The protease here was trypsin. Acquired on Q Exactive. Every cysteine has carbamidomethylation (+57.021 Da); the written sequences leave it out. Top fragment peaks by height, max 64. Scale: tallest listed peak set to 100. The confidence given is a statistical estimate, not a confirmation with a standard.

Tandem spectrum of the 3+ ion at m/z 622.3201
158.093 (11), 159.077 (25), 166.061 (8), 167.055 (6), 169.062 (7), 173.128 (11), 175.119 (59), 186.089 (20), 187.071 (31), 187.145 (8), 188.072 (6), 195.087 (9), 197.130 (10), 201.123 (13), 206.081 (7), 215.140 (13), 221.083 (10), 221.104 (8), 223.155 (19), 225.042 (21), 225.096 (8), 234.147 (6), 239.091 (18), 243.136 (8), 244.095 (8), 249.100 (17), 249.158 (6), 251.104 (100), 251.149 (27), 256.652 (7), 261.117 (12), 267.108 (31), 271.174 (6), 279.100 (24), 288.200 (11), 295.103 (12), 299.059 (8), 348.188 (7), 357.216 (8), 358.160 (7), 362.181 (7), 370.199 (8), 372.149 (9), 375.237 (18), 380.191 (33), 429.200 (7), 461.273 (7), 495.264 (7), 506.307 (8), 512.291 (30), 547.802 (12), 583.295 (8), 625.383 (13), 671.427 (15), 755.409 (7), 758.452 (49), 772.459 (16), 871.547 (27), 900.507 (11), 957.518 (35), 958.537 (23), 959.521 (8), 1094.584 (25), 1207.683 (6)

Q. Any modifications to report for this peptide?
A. The answer is no.

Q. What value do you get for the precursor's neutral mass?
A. 1863.938 Da, i.e. (m/z − 1.00728) × 3.

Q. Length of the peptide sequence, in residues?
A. 15 residues in total.

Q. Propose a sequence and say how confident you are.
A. DYIEHLHGQFLHSLR 99%

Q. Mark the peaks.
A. 158.093 (y_1-NH3), 175.119 (y_1), 251.104 (a_2), 256.652 (y_4++), 271.174 (y_2-NH3), 279.100 (b_2), 288.200 (y_2), 362.181 (internal IEH-H2O), 375.237 (y_3), 380.191 (internal IEH), 495.264 (y_4-NH3), 512.291 (y_4), 547.802 (y_9++), 625.383 (y_5), 755.409 (y_6-NH3), 772.459 (y_6), 900.507 (y_7), 957.518 (y_8), 1094.584 (y_9), 1207.683 (y_10)

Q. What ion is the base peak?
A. The signal at m/z 251.104 is annotated a_2: the first 2 residues (DY), charge 1+, minus CO.